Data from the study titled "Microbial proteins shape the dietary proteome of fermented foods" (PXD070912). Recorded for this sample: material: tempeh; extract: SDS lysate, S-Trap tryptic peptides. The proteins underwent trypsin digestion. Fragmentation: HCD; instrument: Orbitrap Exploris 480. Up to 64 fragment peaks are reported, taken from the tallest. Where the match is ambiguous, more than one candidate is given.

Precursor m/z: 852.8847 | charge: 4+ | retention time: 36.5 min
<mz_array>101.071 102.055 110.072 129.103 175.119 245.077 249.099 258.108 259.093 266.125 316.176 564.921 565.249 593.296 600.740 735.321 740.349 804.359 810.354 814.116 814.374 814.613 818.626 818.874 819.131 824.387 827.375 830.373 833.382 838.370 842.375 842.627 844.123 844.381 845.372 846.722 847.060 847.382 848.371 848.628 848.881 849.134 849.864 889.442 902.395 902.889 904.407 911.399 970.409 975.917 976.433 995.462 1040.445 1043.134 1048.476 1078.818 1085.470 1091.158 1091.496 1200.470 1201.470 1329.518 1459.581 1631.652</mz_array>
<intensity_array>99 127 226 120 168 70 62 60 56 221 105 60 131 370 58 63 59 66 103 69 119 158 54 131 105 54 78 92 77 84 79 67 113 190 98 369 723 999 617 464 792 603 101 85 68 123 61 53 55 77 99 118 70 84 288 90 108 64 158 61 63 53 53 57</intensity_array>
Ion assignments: y1+ +R = 175.119 | y4++ +RYH = 316.176 | y13++ = 889.442 | y13+++ = 593.296 | y19+++ = 824.387 | y24+++ = 1048.476 | y25+++ +Q = 1091.158 | y25++++ = 818.626 | b2+ +HQ = 266.125 | b13+ = 1631.652 | b25+++ = 1078.818 | b2-NH3+ = 249.099 | p-NH3++++ = 848.628 | imm. Q = 101.071 | imm. E = 102.055 | imm. H = 110.072 | y25++++ isotope = 818.874 | y25++++ 2nd isotope = 819.131 | p-NH3++++ isotope = 848.881 | p-NH3++++ 2nd isotope = 849.134 | y25+++ isotope = 1091.496
Peptide call: HQC[Carbamidomethyl]QQQQQYTEGDKRVC[Carbamidomethyl]LQSC[Carbamidomethyl]DRYHR
Est. probability: 0.90
Explained intensity: 42%; Cleavages seen: 6 of 25; Order not fixed by the main ion series: C3-Q7, Q8-D13, K14-D22, R23-H25